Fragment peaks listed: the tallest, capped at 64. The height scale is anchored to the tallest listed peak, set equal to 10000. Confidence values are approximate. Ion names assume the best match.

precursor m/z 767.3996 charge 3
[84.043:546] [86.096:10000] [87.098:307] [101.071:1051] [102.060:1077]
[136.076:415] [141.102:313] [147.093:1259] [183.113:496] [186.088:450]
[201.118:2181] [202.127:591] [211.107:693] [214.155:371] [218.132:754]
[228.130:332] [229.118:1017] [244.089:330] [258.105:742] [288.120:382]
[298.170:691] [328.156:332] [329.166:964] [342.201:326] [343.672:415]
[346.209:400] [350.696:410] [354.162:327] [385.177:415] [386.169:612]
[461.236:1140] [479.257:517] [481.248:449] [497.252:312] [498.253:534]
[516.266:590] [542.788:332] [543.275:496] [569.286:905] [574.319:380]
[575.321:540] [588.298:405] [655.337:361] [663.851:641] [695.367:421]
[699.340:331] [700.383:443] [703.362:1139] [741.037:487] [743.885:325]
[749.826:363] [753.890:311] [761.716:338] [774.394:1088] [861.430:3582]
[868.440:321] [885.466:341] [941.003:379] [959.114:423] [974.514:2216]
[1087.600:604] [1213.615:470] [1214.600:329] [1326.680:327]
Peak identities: 84.043 = Imm-E-18; 86.096 = Imm-L/I; 87.098 = Imm-L/I+i; 101.071 = Imm-Q; 186.088 = internal-NA; 211.107 = b2-18; 229.118 = b2; 288.120 = internal-SAE; 343.672 = y6-17(2+); 346.209 = y3; 385.177 = b4-18; 386.169 = internal-NAAE; 461.236 = y4; 498.253 = b5-18; 516.266 = b5; 569.286 = b6-18; 574.319 = y5; 663.851 = y12-18(2+); 700.383 = b7; 703.362 = y6; 743.885 = y14(2+); 774.394 = y7; 861.430 = y8; 868.440 = b9-17; 885.466 = b9; 941.003 = y18-17(2+); 974.514 = y9; 1087.600 = y10; 1213.615 = b12; 1326.680 = b13
Proposed peptide: EVSSLALNAAEQILSAEIDQAK, probability 99%
Error: -6.0 ppm | Cleavages seen: 13 of 21 | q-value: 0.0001 | Taxon: Methylotuvimicrobium alcaliphilum | Observed mass: 2299.177 Da

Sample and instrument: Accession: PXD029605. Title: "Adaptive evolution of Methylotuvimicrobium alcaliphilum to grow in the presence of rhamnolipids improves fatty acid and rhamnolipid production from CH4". Derived from Methylotuvimicrobium alcaliphilum 20Z. The study asks how a Methylotuvimicrobium alcaliphilum strain adapted by laboratory evolution to tolerate rhamnolipids differs from its parent when grown on methane without rhamnolipids. The wild-type and adapted (DASS) strains were grown in triplicate in Pi medium under methane–air, and cells were harvested at 24 and 48 h for whole-proteome analysis. Proteomic results were combined with metabolite and fatty acid measurements. Recorded for this sample: material: cells; medium: Pi medium with methane. The protease here was trypsin. The instrument was 6550 iFunnel Q-TOF LC/MS.